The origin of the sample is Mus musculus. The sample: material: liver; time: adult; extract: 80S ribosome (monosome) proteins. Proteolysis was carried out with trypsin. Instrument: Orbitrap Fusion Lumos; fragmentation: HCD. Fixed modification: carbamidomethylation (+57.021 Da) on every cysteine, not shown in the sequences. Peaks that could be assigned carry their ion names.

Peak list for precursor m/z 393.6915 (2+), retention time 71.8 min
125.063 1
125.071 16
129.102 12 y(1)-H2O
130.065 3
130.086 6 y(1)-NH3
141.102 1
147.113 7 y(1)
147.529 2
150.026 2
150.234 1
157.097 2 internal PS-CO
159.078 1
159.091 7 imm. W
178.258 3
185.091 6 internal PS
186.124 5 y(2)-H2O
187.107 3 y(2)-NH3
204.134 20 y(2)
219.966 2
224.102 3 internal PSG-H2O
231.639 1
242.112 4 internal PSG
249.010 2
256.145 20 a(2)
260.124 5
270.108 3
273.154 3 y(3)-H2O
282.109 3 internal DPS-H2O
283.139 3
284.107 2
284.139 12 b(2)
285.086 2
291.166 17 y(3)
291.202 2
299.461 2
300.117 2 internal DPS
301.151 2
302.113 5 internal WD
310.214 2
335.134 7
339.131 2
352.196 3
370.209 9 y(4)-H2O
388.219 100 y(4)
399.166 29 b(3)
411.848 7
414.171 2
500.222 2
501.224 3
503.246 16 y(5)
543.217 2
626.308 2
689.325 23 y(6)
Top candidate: PWDPSGK (0.99)
Formula: C36H51N9O11; Theoretical neutral mass: 785.3708 Da; Precursor error: -3.0 ppm; Share of listed intensity explained: 78%; Bonds covered: 6 of 6; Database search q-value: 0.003; Protein: Small ribosomal subunit protein uS3 (Rps3, P62908); Peptide ends: one end was not made by the enzyme; Residues the ladder does not order: none